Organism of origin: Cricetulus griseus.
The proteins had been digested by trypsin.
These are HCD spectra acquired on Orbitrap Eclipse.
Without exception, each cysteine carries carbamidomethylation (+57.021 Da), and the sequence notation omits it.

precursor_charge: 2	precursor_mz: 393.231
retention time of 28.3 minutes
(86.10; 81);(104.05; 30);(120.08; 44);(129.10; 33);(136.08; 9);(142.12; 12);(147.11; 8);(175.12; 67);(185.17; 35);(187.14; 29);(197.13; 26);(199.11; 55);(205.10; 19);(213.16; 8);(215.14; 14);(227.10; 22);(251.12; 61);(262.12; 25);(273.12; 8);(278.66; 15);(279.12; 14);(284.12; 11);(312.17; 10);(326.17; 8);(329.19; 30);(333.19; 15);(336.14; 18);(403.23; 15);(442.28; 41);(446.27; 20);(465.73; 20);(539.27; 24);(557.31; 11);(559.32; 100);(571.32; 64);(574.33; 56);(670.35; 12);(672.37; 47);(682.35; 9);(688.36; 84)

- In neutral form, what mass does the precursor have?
  M = (m/z − 1.00728) × 2 = 784.447 Da.

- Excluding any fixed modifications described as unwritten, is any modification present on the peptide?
  No, nothing to report.

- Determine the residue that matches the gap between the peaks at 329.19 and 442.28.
  The difference is 113.09, which corresponds to leucine or isoleucine (L/I), residue mass 113.08.

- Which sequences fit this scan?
  LTEIGPR
Estimated confidence: 0.99

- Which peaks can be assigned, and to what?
  86.10 immonium L/I; 175.12 y1; 571.32 y5; 672.37 y6; 442.28 y4; 329.19 y3; 187.14 a2; 197.13 b2-H2O; 215.14 b2; 312.17 y3-NH3; 326.17 b3-H2O

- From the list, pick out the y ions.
  y1, y3, y4, y5 and y6.